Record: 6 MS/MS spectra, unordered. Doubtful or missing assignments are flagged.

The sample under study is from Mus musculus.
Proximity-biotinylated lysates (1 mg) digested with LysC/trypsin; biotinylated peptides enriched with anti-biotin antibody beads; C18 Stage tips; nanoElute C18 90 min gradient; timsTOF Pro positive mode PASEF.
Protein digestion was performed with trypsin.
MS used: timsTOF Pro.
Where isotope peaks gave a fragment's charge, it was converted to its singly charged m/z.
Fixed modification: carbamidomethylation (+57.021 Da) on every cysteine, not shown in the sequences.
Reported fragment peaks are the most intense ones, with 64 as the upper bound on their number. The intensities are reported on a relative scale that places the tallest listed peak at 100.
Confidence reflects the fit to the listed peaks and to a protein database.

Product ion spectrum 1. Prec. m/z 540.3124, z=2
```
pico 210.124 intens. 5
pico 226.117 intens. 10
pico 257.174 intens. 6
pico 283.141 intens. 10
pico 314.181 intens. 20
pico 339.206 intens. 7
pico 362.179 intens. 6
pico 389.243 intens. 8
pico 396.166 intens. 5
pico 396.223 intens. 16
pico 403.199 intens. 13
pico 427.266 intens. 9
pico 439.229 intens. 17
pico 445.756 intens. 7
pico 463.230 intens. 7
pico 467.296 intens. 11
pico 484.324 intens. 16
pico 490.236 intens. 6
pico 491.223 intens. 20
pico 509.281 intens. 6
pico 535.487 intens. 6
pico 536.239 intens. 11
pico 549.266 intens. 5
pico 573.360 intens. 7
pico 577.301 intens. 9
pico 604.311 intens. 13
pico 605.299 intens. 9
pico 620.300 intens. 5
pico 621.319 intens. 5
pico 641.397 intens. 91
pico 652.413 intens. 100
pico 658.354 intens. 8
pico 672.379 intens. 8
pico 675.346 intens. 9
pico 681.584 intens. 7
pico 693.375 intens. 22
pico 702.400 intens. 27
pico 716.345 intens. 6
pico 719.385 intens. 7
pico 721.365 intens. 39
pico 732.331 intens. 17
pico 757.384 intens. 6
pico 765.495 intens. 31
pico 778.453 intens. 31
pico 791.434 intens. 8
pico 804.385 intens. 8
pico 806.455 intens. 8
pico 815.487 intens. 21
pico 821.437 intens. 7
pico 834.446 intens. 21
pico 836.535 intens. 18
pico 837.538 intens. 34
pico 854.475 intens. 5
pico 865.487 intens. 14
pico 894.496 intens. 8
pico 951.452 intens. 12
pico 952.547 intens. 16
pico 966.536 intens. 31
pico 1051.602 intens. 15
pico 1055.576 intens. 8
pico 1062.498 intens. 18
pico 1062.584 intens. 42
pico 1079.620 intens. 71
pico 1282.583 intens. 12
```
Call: no reliable match
Measured neutral mass: 1078.610 Da

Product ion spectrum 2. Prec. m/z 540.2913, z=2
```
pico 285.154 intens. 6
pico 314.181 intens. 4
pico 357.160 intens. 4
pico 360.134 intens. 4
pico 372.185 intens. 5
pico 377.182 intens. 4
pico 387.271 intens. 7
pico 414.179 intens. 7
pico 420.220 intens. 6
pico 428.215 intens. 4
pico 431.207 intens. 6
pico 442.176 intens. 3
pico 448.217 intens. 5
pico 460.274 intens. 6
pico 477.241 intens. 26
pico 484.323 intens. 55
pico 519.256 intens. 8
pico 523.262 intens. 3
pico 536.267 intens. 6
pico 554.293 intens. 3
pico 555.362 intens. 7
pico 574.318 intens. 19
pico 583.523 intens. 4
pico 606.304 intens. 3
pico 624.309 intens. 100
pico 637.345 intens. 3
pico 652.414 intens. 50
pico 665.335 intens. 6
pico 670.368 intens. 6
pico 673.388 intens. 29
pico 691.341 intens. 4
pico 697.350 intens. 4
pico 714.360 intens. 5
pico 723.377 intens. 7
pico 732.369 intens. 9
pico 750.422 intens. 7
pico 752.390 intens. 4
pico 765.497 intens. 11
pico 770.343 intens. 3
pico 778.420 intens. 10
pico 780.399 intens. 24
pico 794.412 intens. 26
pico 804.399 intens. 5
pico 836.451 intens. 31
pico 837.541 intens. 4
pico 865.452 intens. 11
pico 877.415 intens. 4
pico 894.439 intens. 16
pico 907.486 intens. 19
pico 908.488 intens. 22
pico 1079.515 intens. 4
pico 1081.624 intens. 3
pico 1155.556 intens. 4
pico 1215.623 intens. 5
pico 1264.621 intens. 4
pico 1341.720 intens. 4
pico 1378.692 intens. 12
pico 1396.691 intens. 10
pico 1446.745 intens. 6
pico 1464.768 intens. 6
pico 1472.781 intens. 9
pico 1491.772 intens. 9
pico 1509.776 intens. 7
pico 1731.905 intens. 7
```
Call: TAAYVNAIEK
Chance of being right: 0.95
Competing matches: none
Precursor mass error: +2.0 ppm | Bond coverage: 6 of 9 | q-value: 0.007 | Measured neutral mass: 1078.568 Da | Residues whose order the peaks leave open: T1-A2, I8-K10
Fragment ions: 460.274 y_4, 574.318 y_5, 673.388 y_6, 691.341 b_7, 836.451 y_7, 907.486 y_8

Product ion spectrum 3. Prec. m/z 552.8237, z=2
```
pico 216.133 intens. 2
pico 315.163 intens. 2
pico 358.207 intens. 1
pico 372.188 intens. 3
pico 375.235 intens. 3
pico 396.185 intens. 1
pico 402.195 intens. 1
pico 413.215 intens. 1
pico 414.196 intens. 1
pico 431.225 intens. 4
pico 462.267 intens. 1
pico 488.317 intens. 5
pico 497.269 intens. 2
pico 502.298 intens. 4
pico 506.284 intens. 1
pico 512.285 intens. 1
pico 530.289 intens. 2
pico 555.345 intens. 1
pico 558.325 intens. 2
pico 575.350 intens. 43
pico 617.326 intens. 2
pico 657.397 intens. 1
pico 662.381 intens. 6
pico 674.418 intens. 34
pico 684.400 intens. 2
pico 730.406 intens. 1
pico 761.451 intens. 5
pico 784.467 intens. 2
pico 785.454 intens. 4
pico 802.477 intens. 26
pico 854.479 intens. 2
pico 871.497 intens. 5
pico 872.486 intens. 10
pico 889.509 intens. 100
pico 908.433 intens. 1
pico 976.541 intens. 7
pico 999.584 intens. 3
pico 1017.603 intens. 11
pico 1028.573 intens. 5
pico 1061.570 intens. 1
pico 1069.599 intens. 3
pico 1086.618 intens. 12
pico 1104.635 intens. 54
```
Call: no reliable match
Measured neutral mass: 1103.633 Da

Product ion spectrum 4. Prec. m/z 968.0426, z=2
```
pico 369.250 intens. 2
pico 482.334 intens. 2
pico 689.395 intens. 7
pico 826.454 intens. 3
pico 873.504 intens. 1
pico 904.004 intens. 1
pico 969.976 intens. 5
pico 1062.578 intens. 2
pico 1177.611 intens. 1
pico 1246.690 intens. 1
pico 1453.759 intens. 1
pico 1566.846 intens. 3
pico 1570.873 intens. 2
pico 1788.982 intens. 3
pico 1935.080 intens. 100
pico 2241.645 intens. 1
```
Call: not identified
Measured neutral mass: 1934.071 Da

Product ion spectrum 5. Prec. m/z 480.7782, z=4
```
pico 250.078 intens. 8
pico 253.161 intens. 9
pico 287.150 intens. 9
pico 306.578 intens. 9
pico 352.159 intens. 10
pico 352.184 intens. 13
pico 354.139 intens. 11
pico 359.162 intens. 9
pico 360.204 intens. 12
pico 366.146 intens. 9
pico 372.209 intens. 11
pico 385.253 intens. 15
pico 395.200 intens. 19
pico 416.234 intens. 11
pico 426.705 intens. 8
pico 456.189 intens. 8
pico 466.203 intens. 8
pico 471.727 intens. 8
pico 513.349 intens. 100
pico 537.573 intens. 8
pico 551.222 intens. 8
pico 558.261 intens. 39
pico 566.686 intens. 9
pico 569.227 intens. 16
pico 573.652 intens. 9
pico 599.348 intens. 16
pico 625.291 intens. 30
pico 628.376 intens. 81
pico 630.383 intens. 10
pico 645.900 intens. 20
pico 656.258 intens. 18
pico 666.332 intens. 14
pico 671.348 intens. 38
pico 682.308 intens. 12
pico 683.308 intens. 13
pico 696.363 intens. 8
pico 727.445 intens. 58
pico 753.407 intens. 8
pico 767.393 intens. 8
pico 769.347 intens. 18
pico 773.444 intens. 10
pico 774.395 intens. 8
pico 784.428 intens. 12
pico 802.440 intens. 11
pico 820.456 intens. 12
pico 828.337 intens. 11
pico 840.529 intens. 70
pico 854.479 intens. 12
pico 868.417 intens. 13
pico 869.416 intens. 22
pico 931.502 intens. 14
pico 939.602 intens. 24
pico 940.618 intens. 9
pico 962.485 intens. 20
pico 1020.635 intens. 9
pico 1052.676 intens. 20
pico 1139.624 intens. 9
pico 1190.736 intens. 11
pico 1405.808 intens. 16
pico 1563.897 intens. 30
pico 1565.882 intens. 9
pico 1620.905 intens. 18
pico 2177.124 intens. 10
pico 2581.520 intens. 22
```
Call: no peptide assigned
Measured neutral mass: 1919.084 Da

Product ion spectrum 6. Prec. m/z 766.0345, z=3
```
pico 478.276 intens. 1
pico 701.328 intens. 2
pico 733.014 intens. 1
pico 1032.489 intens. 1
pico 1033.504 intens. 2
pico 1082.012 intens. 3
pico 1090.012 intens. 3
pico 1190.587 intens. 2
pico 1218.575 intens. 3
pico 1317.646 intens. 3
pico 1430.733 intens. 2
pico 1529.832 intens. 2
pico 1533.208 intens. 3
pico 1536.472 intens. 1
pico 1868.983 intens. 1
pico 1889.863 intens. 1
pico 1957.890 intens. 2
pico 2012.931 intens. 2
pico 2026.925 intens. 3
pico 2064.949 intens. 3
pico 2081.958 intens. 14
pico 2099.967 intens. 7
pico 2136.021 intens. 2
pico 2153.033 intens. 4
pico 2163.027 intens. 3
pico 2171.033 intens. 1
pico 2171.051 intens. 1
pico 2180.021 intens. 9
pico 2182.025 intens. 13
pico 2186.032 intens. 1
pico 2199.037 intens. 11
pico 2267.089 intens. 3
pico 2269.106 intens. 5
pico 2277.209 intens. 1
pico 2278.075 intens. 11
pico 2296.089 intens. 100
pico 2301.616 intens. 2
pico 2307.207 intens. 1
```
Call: no peptide assigned
Measured neutral mass: 2295.082 Da